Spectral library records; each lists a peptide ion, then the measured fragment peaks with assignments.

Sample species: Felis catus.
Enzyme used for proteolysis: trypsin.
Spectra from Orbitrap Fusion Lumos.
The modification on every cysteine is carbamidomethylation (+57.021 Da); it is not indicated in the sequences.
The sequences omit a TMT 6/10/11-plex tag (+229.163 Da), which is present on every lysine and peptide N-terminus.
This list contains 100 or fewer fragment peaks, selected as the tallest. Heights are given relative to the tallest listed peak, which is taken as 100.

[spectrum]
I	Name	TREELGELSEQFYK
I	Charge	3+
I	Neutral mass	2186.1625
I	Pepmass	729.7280
(101.071 6) imm(Q)
(101.871 5)
(102.055 22) imm(E)
(107.135 6)
(110.071 27)
(113.107 6)
(117.225 7)
(120.081 32) imm(F)
(136.075 33) imm(Y)
(136.474 7)
(153.004 7)
(161.427 8)
(175.119 8)
(178.237 38)
(217.081 10) internal SE
(230.170 81) intact tag
(232.578 9)
(248.180 11)
(253.169 11)
(329.238 10)
(340.701 22)
(345.141 10) internal SEQ
(359.210 18)
(369.667 11)
(373.206 14) b4 2+
(376.276 98) y1
(406.350 9)
(448.791 9)
(458.284 14)
(483.217 14)
(507.585 18)
(508.782 60)
(510.926 9)
(517.283 21)
(522.781 64) b7 2+
(539.339 100) y2
(565.325 36)
(579.323 38) b8 2+
(608.841 16)
(609.334 12)
(613.832 29) b9-H2O 2+
(621.346 46)
(622.839 43) b9 2+
(640.324 16)
(640.828 18)
(657.449 13)
(673.367 32)
(678.355 22) b10-H2O 2+
(686.408 90) y3
(687.360 67) b10 2+
(695.875 33)
(698.340 10)
(723.725 22) p-H2O 3+
(724.055 68) p-NH3 3+
(737.312 10)
(737.391 23)
(742.860 28)
(751.389 84) b11 2+
(760.871 27)
(762.363 11)
(797.439 25) y4-NH3
(801.437 15)
(810.923 12)
(814.467 36) y4
(824.926 30) b12 2+
(827.379 11)
(837.399 17)
(942.483 22)
(943.507 15) y5
(950.483 22)
(979.512 17)
(1007.520 16)
(1015.527 25)
(1016.537 29)
(1027.526 19) b7-NH3
(1030.537 39) y6
(1044.553 39) b7
(1157.642 16) b8
(1290.513 10)
(1301.633 13)
(1302.631 16)
(1304.656 18)
(1373.711 20) b10
(1504.553 11)
(1548.277 12)
(1667.214 10)
(1753.770 10)
Est. probability: 0.99

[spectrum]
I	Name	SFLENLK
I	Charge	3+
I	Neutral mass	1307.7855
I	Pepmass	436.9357
(102.055 13) imm(E)
(104.058 3)
(110.071 19)
(111.706 3)
(118.821 3)
(120.081 12) imm(F)
(135.330 3)
(151.906 3)
(155.647 4)
(157.097 9)
(169.134 5)
(178.238 19)
(183.113 6)
(185.092 10)
(207.113 4)
(212.563 4)
(219.147 7)
(221.369 4)
(228.547 4)
(230.170 37) intact tag
(287.675 5)
(299.134 7)
(301.197 11)
(317.202 27) b1
(329.239 8)
(346.264 6)
(359.250 6) y1-NH3
(376.276 100) y1
(379.223 5)
(379.717 7)
(388.229 41)
(448.276 6)
(464.271 53) b2
(477.324 17)
(487.311 7)
(489.269 11)
(489.361 20) y2
(504.417 4)
(505.319 20)
(549.322 6)
(549.364 6) a3
(574.340 5)
(577.318 20)
(577.355 25) b3
(586.375 14) y3-NH3
(591.367 34)
(601.386 7)
(603.404 13) y3
(618.407 6)
(638.691 5)
(660.926 5)
(661.373 6)
(678.399 63) a4
(688.382 6) b4-H2O
(690.405 9)
(697.408 5)
(706.398 17) b4
(723.914 4)
(759.409 9)
(775.450 35)
(781.354 8)
(820.441 13) b5
Est. probability: 0.98

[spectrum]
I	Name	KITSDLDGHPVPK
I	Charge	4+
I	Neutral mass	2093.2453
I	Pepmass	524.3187
(101.071 2)
(110.071 40) imm(H)
(119.081 24)
(136.076 3)
(157.133 17)
(167.092 4) internal GH-CO
(169.133 19) internal PV-CO
(178.049 2)
(185.128 20)
(195.076 13)
(195.087 3) internal GH
(197.128 8) internal PV
(201.123 3)
(202.119 3)
(212.103 7)
(214.155 2)
(230.113 41)
(230.170 19) intact tag
(237.123 3)
(237.168 5) y2 2+
(272.160 4)
(329.239 5)
(343.197 4)
(376.276 25) y1
(395.245 5) y5-NH3 2+
(400.694 5)
(401.283 2) b3 2+
(414.691 7)
(435.209 3)
(444.209 2)
(444.778 2)
(458.206 6)
(460.605 3)
(466.322 3)
(466.610 31)
(472.325 7)
(473.328 100) y2
(475.941 17) b9 3+
(480.712 2)
(488.260 4)
(493.935 27)
(497.328 12)
(502.313 26) b5 2+
(508.293 4) b10 3+
(511.268 3)
(516.943 3)
(517.272 4)
(531.649 3)
(531.984 7)
(536.272 3)
(539.339 55)
(541.314 4) b11 3+
(558.854 4) b6 2+
(567.368 3)
(572.395 4) y3
(577.830 10)
(592.247 7)
(610.411 6)
(615.867 8)
(616.368 48) b7 2+
(634.850 12)
(644.377 16)
(644.879 81) b8 2+
(652.422 28) y4-NH3
(669.448 19) y4
(679.279 4)
(683.360 4)
(690.406 4)
(691.313 4)
(691.872 13)
(697.357 4)
(698.909 4)
(699.411 27)
(712.907 4)
(713.407 20) b9 2+
(731.882 6)
(740.398 50)
(774.905 3)
(775.402 6)
(778.348 4)
(783.914 31)
(789.481 24) y5-NH3
(799.366 2)
(828.371 5)
(831.942 3)
(840.456 10)
(863.372 2)
(875.974 6)
(888.549 14)
(896.419 3)
(915.405 3)
(934.490 2)
(941.454 3)
(960.416 4)
(1003.622 3) b5
(1017.590 10)
(1154.646 2)
(1231.726 4) b7
(1287.750 2)
(1288.746 14) b8
Est. probability: 0.99